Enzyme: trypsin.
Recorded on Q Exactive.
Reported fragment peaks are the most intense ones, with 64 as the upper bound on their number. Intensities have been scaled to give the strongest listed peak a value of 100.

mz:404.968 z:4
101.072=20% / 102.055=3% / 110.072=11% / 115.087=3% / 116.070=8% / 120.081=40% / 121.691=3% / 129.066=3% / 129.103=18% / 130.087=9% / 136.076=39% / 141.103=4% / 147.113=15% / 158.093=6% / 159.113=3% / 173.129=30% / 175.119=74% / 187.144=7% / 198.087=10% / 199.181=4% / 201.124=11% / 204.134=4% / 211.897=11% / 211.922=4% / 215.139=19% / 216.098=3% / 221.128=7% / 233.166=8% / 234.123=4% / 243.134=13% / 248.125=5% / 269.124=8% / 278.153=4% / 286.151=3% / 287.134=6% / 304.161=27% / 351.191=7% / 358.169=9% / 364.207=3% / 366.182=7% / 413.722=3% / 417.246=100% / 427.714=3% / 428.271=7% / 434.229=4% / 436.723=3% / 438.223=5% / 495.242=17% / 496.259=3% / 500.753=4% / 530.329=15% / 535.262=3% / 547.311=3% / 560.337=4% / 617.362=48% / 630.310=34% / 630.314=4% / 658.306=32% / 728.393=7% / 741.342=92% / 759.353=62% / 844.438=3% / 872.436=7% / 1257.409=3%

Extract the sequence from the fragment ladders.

The precursor ion (m/z 404.968, charge 4+) has a neutral mass of 1615.843 Da.

y ladder (C-terminus first), start = water + proton (19.018):
y1 175.119: +156.101 = R
y2 304.161: +129.042 = E
y3 417.246: +113.085 = L/I
y4 530.329: +113.083 = L/I
y5 617.362: +87.033 = S
Beyond the last y ion, up to the whole peptide (MH+): 999.49 = a gap, left open

b ladder, read from the N-terminal end, beginning with a proton (1.007):
b? 351.191: +350.184 = a gap, left open
b? 438.223: +87.032 = S
b? 495.242: +57.019 = G
b? 658.306: +163.064 = Y
b? 759.353: +101.047 = T
b? 872.436: +113.083 = L/I

Across the two ladders, b 872.436 to the complement of y 617.362: 128.06 = Q

Partial sequence: (350.184 Da)SGYTLQSLLER. Read L as L or I.

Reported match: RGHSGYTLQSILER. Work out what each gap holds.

RGH weighs 350.181, for the gap of 350.184.
Whole peptide: calculated 1615.843 Da, measured 1615.843.

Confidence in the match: 99%
Peaks accounted for: 175.119 = y1 | 304.161 = y2 | 417.246 = y3 | 530.329 = y4 | 617.362 = y5 | 351.191 = b3 | 438.223 = b4 | 495.242 = b5 | 248.125 = b5^2 | 658.306 = b6 | 759.353 = b7 | 872.436 = b8 | 436.723 = b8^2 | 500.753 = b9^2 | 158.093 = y1-NH3 | 286.151 = y2-H2O | 287.134 = y2-NH3 | 728.393 = y6-NH3 | 364.207 = y6-H2O^2 | 741.342 = b7-H2O | 427.714 = b8-H2O^2 | 535.262 = b10-H2O^2 | 630.310 = a6 | 844.438 = a8 | 173.129 = internal SI-CO | 187.144 = internal TL-CO | 198.087 = internal QS-H2O | 201.124 = internal SI | 215.139 = internal TL | 216.098 = internal QS | 243.134 = internal LE | 101.072 = Q immonium | 102.055 = E immonium | 110.072 = H immonium | 136.076 = Y immonium